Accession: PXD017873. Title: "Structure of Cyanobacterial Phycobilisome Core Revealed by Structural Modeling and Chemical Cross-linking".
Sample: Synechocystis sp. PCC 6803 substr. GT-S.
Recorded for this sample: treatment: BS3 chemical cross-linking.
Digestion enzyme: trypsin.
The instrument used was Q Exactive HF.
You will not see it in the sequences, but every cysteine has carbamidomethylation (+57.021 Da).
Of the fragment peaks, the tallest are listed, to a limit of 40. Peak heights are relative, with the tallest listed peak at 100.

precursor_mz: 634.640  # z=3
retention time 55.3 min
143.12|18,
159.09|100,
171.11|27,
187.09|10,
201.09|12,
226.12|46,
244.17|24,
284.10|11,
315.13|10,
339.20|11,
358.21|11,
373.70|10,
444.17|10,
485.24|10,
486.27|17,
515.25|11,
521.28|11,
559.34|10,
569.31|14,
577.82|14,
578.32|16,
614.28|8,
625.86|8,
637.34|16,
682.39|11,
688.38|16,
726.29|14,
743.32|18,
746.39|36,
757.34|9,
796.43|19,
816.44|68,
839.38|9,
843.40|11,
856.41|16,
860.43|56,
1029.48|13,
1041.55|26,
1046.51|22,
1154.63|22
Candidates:
1) VAENAEELWNLM(ox)QNPK, probability 0.99
Formula: C82H128N22O28S
Calculated monoisotopic mass: 1900.8989 Da
Protein: Ferredoxin--NADP reductase (petH, Q55318)
Protein's organism: Synechocystis sp.
Neutral mass: 1900.898 Da
Ion assignments: 159.09 imm. W, 860.43 y7, 746.39 y6, 171.11 b2, 244.17 y2, 1046.51 y8, 796.43 y7-CH4SO, 143.12 a2, 743.32 b7, 486.27 y4, 856.41 b8, 569.31 y5-CH4SO, 726.29 b7-NH3, 1029.48 y8-NH3, 201.09 int AE, 358.21 y3, 682.39 y6-CH4SO, 843.40 y7-NH3, 315.13 int AEN, 373.70 y6++, 485.24 b5, 444.17 int ENAE, 839.38 b8-NH3, 614.28 b6